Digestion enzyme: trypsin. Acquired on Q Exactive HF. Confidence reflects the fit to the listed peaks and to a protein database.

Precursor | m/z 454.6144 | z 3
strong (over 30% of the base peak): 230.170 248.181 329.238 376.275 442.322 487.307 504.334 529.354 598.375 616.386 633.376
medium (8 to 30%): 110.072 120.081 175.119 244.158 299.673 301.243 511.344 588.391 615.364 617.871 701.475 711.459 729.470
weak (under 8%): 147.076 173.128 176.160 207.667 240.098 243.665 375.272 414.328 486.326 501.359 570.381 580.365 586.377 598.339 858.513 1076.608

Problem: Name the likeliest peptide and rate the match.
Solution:
1. (+229.16)-VISSIEQK(+229.16) (0.90)
2. (+229.16)-VLSSIEQK(+229.16) (0.05)
I/L variants: identical fragment masses.

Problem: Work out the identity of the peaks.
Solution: 230.170 -> cleaved tag; 244.158 -> y2-NH3++; 301.243 -> a1; 329.238 -> b1; 376.275 -> y1; 414.328 -> a2; 442.322 -> b2; 486.326 -> y2-H2O; 487.307 -> y2-NH3; 501.359 -> a3; 504.334 -> y2; 511.344 -> b3-H2O; 529.354 -> b3; 588.391 -> a4; 598.375 -> b4-H2O; 615.364 -> y3-H2O; 616.386 -> b4; 633.376 -> y3; 701.475 -> a5; 711.459 -> b5-H2O; 729.470 -> b5; 858.513 -> b6

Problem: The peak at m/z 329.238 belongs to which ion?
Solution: Assignment for m/z 329.238: b1, i.e. the first residue (V), charge 1+.

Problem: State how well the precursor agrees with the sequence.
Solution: A theoretical m/z of 454.6183 puts the error at -8.6 ppm.

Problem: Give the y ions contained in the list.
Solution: y1, y2 and y3.